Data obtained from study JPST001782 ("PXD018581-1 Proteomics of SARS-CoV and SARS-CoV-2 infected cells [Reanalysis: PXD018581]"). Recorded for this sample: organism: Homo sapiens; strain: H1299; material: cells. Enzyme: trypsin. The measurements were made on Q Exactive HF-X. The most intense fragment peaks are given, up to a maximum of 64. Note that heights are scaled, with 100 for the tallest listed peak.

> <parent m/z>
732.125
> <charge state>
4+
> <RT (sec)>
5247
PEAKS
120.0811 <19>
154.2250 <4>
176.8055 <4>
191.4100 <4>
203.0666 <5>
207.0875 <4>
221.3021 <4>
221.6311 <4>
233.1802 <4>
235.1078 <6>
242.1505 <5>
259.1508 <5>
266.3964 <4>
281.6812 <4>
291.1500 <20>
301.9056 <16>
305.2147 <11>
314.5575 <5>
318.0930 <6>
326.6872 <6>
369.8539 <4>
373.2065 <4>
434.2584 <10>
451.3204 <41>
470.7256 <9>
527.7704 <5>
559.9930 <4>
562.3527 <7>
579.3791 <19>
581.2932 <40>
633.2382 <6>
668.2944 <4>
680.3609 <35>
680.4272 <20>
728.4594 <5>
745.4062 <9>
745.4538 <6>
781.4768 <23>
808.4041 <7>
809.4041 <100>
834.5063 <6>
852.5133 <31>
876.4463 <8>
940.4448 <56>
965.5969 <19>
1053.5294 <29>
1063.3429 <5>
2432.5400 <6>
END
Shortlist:
1. [TMTpro]-EM[Oxidation]VEMLFSDDSDLQLATTQK[TMTpro]	99%
Modified residues: a TMTpro tag on the N-terminus, oxidation on M2 and a TMTpro tag on K20
Calculated mass: 2924.4644 Da
Explained intensity: 77%
Bonds covered: 12 of 19
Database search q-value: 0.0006
Annotation:
mz,ion
809.4041,b4
940.4448,b5
451.3204,y1
581.2932,b2
680.3609,b3
852.5133,y5
1053.5294,b6
781.4768,y4
680.4272,y3
579.3791,y2
965.5969,y6
120.0811,Imm-F
305.2147,intact tag
434.2584,b1
745.4062,b4-CH4SO
876.4463,b5-CH4SO
562.3527,y2-NH3
235.1078,int. FS
834.5063,y5-H2O
318.0930,int. SDD
203.0666,int. SD
242.1505,int. LQ
281.6812,y2-NH3^2+